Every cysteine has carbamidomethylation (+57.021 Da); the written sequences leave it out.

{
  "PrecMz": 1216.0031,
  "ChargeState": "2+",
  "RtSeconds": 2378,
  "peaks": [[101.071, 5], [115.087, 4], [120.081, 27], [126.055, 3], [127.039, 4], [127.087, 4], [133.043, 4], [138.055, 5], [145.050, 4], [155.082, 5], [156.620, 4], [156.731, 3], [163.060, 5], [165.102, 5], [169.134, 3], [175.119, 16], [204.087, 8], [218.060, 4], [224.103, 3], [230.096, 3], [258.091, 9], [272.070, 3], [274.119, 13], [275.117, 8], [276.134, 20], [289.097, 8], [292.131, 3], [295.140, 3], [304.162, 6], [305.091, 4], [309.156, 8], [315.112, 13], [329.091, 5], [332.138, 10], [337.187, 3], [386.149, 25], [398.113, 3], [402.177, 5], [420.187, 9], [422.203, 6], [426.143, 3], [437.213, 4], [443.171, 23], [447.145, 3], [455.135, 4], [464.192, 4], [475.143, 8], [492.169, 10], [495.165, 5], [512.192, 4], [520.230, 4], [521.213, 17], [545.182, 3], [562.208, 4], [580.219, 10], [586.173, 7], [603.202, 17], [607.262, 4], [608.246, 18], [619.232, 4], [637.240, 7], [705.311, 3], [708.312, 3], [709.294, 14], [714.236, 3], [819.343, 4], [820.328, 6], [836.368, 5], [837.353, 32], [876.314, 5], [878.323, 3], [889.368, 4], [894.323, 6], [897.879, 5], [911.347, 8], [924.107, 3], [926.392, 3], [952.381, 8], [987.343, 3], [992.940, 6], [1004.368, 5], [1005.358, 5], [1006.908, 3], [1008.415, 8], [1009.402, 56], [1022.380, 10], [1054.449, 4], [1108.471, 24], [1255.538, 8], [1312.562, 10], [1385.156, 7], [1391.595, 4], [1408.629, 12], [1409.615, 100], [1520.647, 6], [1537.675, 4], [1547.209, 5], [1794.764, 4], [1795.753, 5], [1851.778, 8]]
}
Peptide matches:
1. GSFQCGPCQPGFVGDQTSGCQ(+0.98)R, 90%
Mass error: +5.3 ppm
Share of listed intensity explained: 72%
Residues the ladder does not order: G1-F3, P7-C8
Marked peaks: 101.07 (Imm-Q), 120.08 (Imm-F), 127.09 (internal GP-CO), 133.04 (Imm-C(cam)), 155.08 (internal GP), 175.12 (y1+), 218.06 (internal CG), 230.10 (internal PC-CO), 258.09 (internal PC), 274.12 (b3-H2O+), 276.13 (internal FQ), 289.10 (internal QC), 292.13 (b3+), 304.16 (y2+), 305.09 (internal SGC), 315.11 (internal CGP), 386.15 (internal PCQ), 402.18 (b4-H2O+), 420.19 (b4+), 443.17 (internal QCGP), 464.19 (y3+), 475.14 (internal CGPC), 521.21 (y4+), 562.21 (b5-H2O+), 580.22 (b5+), 608.25 (y5+), 619.23 (b6-H2O+), 637.24 (b6+), 705.31 (y13++), 709.29 (y6+), 819.34 (y7-H2O+), 820.33 (y7-NH3+), 837.35 (y7+), 876.31 (b8-H2O+), 889.37 (y16-NH3++), 894.32 (b8+), 897.88 (y16++), 926.39 (y17++), 952.38 (y8+), 1004.37 (b9-H2O+), 1005.36 (b9-NH3+), 1009.40 (y9+), 1022.38 (b9+), 1108.47 (y10+), 1255.54 (y11+), 1312.56 (y12+), 1391.60 (y13-H2O+), 1409.62 (y13+), 1520.65 (y14-NH3+), 1537.68 (y14+), 1794.76 (y16+), 1795.75 (y16+ M+1), 1851.78 (y17+)

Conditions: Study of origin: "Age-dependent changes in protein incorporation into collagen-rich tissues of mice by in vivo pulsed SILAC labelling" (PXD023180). Source species: Mus musculus. Sample details: treatment: pulsed SILAC heavy lysine diet. Enzymatic digestion was performed using trypsin. The spectra were recorded with HCD fragmentation.